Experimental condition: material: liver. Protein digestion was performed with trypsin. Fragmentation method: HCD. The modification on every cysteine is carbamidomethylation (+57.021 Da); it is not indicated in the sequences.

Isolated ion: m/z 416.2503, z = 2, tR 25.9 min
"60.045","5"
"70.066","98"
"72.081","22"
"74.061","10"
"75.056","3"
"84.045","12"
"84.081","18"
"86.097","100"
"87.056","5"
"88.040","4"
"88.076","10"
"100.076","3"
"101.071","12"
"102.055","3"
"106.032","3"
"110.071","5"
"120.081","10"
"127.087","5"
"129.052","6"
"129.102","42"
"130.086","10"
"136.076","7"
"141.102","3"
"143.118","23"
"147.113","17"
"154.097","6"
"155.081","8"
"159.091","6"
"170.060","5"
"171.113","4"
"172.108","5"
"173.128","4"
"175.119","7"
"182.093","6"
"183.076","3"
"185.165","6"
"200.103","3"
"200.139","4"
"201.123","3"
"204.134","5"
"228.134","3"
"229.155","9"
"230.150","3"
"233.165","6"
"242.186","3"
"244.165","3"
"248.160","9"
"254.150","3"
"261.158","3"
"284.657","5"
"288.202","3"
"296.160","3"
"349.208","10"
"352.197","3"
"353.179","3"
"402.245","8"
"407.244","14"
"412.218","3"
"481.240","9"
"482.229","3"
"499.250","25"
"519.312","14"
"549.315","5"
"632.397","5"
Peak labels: 147.113 y1 | 248.160 y2 | 349.208 y3 | 519.312 y5 | 632.397 y6 | 200.103 b2 | 129.102 y1-H2O | 130.086 y1-NH3 | 230.150 y2-H2O | 182.093 b2-H2O | 183.076 b2-NH3 | 296.160 b3-NH3 | 352.197 b4-H2O | 353.179 b4-NH3 | 101.071 a1 | 172.108 a2 | 407.244 p-H2O++ | 74.061 imm(T) | 84.045 imm(Q-NH3) | 84.081 imm(K-NH3) | 86.097 imm(L/I)
Sequence: QALGITTK [0.99]
Molecular formula: C36H66N10O12 | Calculated monoisotopic mass: 830.4862 Da | Bonds covered: 5 of 7 | Precursor neutral mass: 830.486 Da | Stretches of unproven order: Q1-A2, G4-I5